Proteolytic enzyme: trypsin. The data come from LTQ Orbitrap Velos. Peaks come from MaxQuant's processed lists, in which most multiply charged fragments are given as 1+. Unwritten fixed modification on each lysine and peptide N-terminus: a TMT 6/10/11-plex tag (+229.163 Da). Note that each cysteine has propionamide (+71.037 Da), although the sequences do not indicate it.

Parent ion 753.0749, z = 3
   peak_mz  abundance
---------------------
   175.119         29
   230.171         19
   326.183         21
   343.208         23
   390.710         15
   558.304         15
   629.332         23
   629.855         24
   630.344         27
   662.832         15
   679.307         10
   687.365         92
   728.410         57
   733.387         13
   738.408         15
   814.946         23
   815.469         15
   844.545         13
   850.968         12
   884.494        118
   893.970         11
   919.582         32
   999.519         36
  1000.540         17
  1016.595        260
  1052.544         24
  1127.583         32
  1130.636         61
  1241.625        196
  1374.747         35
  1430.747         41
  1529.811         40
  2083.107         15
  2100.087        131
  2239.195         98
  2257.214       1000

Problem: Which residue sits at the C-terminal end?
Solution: R, arginine.

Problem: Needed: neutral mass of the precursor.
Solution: The neutral mass is 2256.203 Da, from (m/z − 1.00728) × 3.

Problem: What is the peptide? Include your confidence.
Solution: KAWGN[Deamidated]NQDGVVASQPAR
Confidence: almost certain

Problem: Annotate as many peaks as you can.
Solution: y1 175.119, whole tag 230.171, y3-NH3 326.183, y3 343.208, y5 558.304, y6 629.332, b7(2+) 629.855, b8(2+) 687.365, y7 728.410, b11(2+) 814.946, b3 844.545, y9 884.494, b13(2+) 893.970, y10 999.519, b5 1016.595, y11 1127.583, b6 1130.636, y12 1241.625, b9 1430.747, b10 1529.811, b16 2083.107, parent 2257.214

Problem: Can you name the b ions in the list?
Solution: b3, b5, b6, b7, b8, b9, b10, b11, b13 and b16.

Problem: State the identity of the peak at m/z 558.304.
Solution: For m/z 558.304, the assignment is y5: the last 5 residues (SQPAR), charge 1+.

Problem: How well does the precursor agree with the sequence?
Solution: +0.5 ppm, based on a calculated m/z of 753.0745.